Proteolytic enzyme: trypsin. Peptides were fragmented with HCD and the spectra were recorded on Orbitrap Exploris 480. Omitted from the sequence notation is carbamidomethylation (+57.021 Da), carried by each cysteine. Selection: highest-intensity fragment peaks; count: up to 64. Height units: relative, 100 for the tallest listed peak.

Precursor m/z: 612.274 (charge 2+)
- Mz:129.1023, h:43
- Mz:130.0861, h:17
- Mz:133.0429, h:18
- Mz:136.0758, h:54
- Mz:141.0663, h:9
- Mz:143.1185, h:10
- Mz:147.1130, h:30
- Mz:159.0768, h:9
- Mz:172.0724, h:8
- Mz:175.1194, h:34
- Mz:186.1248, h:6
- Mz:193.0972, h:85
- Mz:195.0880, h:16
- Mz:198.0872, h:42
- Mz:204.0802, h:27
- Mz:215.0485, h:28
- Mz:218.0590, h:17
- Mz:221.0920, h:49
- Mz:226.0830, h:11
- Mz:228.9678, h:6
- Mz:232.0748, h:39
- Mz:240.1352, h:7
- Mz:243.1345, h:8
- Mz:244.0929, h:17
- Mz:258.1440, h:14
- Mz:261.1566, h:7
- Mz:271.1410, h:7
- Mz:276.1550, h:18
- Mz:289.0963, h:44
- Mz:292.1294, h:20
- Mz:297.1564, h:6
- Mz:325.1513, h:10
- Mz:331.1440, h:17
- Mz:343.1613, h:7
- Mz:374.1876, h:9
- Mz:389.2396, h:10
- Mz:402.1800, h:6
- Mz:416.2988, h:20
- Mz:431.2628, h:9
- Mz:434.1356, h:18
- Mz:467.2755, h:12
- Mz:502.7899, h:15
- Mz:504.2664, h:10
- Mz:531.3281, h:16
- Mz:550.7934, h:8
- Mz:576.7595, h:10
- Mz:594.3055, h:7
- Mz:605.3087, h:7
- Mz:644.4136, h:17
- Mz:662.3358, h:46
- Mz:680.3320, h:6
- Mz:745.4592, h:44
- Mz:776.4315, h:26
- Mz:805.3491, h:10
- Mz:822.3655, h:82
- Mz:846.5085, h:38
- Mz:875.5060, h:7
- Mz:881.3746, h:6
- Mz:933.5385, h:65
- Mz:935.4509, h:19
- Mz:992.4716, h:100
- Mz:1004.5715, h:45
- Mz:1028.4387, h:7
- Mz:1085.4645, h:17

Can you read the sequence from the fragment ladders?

Precursor m/z 612.274, charge 2+, neutral mass 1222.533 Da.

Reading the y ions from the C-terminus, with water plus a proton (19.018) as the start:
y1 147.1130: +128.0952 = K
y2 276.1550: +129.0420 = E
y3 389.2396: +113.0846 = L/I
y4 504.2664: +115.0268 = D
y5 605.3087: +101.0423 = T
y6 662.3358: +57.0271 = G
y7 822.3655: +160.0297 = C(+57.02)
y8 935.4509: +113.0854 = L/I
y9 992.4716: +57.0207 = G
Remaining mass between the last y ion and MH+: 231.07 = tentatively A + C(+57.02), order unknown

b fragments, read from the N-terminus, starting with one proton (1.007):
b2 232.0748: +231.0675 = tentatively A + C(+57.02), order unknown
b3 289.0963: +57.0215 = G
b4 402.1800: +113.0837 = L/I

So far the sequence reads (231.0675 Da)GLCGTDLEK, with masses in place of the unread parts. L = Leu or Ile.

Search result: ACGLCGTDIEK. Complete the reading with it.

- AC(cam): calculated 231.068, observed 231.0675
Its calculated mass is 1222.532 Da, and the precursor gives 1222.533.

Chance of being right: 99%
Annotation: 992.47 = y9, 822.37 = y7, 662.34 = y6, 289.10 = b3, 129.10 = y1-H2O, 232.07 = b2, 147.11 = y1, 204.08 = a2, 935.45 = y8, 133.04 = Imm-C(cam), 434.14 = internal CGTD, 276.16 = y2, 130.09 = y1-NH3, 331.14 = internal CGL, 258.14 = y2-H2O, 504.27 = y4, 576.76 = y10++, 389.24 = y3, 374.19 = a4, 605.31 = y5, 402.18 = b4